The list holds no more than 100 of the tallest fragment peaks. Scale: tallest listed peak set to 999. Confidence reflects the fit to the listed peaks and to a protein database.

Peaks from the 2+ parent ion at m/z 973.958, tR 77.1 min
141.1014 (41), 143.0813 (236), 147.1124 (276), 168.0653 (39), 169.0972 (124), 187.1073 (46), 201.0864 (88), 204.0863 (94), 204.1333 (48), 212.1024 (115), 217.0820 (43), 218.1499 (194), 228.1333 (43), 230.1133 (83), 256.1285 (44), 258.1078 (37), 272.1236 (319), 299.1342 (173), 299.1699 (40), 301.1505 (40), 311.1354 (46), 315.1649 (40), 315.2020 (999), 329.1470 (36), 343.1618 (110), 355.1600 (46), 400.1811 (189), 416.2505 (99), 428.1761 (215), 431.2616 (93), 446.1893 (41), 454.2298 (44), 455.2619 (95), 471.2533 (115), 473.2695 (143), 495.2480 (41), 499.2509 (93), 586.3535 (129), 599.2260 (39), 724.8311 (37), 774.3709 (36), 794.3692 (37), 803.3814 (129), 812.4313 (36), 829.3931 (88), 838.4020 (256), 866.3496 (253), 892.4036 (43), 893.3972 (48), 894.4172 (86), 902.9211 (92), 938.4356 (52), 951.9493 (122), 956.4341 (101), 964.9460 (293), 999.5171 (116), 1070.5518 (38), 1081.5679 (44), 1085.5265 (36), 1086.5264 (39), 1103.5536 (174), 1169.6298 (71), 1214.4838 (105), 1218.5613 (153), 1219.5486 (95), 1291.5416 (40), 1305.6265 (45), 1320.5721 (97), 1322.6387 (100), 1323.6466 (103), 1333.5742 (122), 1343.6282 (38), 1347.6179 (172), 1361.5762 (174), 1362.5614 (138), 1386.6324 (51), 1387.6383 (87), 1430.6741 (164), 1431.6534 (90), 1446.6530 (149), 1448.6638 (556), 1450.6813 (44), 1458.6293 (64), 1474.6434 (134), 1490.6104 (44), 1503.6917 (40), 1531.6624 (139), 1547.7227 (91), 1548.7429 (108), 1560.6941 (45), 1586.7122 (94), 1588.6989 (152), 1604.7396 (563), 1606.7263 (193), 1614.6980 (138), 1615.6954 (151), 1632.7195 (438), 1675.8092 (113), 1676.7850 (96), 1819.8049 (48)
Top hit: AAEAGVTEDQYGFLGTPAK, carrying a sodium ion in place of a proton (+21.982 Da) at an undetermined site
How sure: fairly confident, 90%
Organism: Rattus norvegicus
Fragment matches: internal PA-CO 141.1014; b2 143.0813; y1 147.1124; internal PA 169.0972; internal AE 201.0864; y2 218.1499; internal AGV 228.1333; internal GTP 256.1285; internal EAG 258.1078; b3 272.1236; a4 315.1649; y3 315.2020; internal AEAG 329.1470; b4 343.1618; b5 400.1811; y4 416.2505; y5-H2O 455.2619; a6 471.2533; y5 473.2695; b6 499.2509; y6 586.3535; y13++ 724.8311; y14++ 774.3709; y15-NH3++ 794.3692; y16-H2O++ 829.3931; y16++ 838.4020; b9 866.3496; y17-NH3++ 894.4172; y17++ 902.9211; y18++ 938.4356; p-H2O++ 964.9460; y10 1081.5679; b12 1214.4838; y11 1218.5613; y12 1347.6179; b13 1361.5762; y13-NH3 1431.6534; a14 1446.6530; y13 1448.6638; b14 1474.6434; b15 1531.6624; y14 1547.7227; y15 1604.7396; b16-H2O 1614.6980; b16-NH3 1615.6954; b16 1632.7195; y16 1675.8092

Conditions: Sample source (organism): Rattus norvegicus. Sample details: material: beta cell line (insulinoma cells); extract: anti-FLAG co-immunoprecipitate, on-bead tryptic digest. Proteins were cut into peptides with trypsin. Which instrument and fragmentation? Q Exactive and HCD.